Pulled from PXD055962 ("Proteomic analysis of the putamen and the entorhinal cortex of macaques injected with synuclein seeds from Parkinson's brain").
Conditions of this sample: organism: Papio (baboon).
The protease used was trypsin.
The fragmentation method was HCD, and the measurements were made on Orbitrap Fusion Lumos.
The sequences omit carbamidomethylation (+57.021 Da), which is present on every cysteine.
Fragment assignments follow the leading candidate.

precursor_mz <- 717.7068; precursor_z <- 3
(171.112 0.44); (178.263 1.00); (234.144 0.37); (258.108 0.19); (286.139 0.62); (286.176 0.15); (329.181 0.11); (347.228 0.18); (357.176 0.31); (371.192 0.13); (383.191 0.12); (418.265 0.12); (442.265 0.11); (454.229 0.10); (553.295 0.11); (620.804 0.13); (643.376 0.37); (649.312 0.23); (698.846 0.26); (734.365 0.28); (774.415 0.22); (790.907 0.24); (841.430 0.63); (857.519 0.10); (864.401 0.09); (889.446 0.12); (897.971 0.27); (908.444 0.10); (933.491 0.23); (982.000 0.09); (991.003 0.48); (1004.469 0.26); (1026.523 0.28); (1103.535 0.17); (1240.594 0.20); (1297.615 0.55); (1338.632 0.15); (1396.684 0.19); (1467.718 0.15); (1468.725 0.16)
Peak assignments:
234.144: y2+ +SK
347.228: y3+ +L
418.265: y4+ +A
643.376: y6+ +PQ
774.415: y7+ +M
889.446: y8+ +D
1004.469: y9+ +D
1103.535: y10+ +V
1240.594: y11+ +H
620.804: y11++
1297.615: y12+ +G
649.312: y12++
1396.684: y13+ +V
698.846: y13++
1467.718: y14+ +A
734.365: y14++
790.907: y15++ +L
841.430: y16++ +T
897.971: y17++ +L
933.491: y18++ +A
991.003: y19++ +D
1026.523: y20++ +A
171.112: b2+ +VA
286.139: b3+ +D
357.176: b4+ +A
982.000: y19-H2O++
553.295: b6-H2O+
329.181: a4+
258.108: internal ADA
286.176: internal ALT
371.192: internal ADAL
1468.725: y14+ isotope
Peptide matches:
1) VADALTLAVGHVDDMPQALSK (confidence 99%)
Modified residues: none; Formula: C93H155N25O31S; Calculated mass: 2150.1042 Da; Share of listed intensity explained: 82%; Cleavages seen: 18 of 20; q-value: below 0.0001